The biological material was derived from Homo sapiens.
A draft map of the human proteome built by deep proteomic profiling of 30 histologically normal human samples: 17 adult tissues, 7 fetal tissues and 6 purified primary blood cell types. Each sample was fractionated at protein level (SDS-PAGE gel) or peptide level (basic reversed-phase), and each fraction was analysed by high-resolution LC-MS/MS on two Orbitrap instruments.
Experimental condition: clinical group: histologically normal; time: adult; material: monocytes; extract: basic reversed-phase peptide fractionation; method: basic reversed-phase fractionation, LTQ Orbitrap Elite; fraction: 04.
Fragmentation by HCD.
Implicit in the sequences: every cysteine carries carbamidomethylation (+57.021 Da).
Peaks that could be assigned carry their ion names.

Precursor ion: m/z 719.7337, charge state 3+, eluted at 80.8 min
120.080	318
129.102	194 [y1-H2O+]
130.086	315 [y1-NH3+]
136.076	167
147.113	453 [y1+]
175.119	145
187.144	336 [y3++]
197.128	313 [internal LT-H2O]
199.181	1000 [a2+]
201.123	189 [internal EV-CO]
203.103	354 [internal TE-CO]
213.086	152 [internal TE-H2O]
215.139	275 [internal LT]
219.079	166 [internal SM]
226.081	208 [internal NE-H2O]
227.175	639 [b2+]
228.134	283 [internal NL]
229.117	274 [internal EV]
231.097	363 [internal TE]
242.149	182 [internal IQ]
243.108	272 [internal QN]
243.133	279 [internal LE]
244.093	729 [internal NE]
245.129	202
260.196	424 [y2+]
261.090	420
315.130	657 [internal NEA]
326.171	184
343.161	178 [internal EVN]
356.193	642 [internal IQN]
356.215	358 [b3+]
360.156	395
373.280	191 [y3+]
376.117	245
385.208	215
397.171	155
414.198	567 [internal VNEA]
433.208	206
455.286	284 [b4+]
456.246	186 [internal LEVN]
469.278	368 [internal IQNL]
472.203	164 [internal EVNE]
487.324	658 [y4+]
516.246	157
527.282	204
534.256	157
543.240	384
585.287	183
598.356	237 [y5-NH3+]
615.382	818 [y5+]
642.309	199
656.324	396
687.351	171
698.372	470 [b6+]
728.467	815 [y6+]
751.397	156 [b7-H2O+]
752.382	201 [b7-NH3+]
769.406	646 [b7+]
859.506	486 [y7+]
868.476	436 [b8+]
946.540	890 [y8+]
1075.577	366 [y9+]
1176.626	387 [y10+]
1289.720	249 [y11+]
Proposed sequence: ILEVNEAVLTESMIQNLIK, probability 0.99
PTMs: none
Molecular formula: C95H165N23O31S
Theoretical neutral mass: 2156.1763 Da
Mass error: +1.4 ppm
Intensity explained: 80%
Bond coverage: 16 of 18
Species: Homo sapiens
Measured neutral mass: 2156.179 Da